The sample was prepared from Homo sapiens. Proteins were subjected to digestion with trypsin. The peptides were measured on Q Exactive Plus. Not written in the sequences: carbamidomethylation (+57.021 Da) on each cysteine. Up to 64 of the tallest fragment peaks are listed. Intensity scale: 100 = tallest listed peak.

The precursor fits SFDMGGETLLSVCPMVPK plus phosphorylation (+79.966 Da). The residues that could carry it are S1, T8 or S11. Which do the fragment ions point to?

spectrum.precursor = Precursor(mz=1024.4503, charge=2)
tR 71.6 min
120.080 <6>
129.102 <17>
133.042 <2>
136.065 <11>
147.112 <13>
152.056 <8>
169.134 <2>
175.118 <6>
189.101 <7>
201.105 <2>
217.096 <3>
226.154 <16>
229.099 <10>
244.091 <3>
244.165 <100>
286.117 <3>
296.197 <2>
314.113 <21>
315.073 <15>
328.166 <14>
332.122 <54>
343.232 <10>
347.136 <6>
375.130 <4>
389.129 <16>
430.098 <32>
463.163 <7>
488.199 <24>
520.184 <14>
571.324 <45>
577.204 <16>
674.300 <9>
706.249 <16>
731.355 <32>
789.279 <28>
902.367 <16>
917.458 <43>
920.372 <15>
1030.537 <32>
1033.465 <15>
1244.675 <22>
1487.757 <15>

Assigned site S1: S(ph)FDMGGETLLSVCPMVPK. Looking at b3 at 430.098, y11 at 1244.675 and y14 at 1487.757, the match is with S1, not with T8. Supporting ion data: b3 at 430.098, y8 at 917.458 and y9 at 1030.537. Fit: S1, not S11.

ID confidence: near certain, 99%
Ions assigned: 244.165 = y2; 332.122 = b3-H3PO4; 571.324 = y5; 917.458 = y8; 1030.537 = y9; 731.355 = y6; 430.098 = b3; 488.199 = int. VCPM; 1244.675 = y11; 129.102 = y1-H2O; 389.129 = int. CPM; 226.154 = y2-H2O; 577.204 = b6-H3PO4; 706.249 = b7-H3PO4; 920.372 = b9-H3PO4; 1487.757 = y14; 1033.465 = b10-H3PO4; 315.073 = b2; 520.184 = b5-H3PO4; 328.166 = int. PMV; 147.112 = y1; 229.099 = int. PM; 343.232 = y3; 463.163 = b4-H3PO4; 347.136 = int. SVC; 120.080 = Imm-F; 375.130 = int. MGGE; 244.091 = int. GGE; 217.096 = b2-H3PO4; 201.105 = int. PM-CO; 133.042 = Imm-C(cam)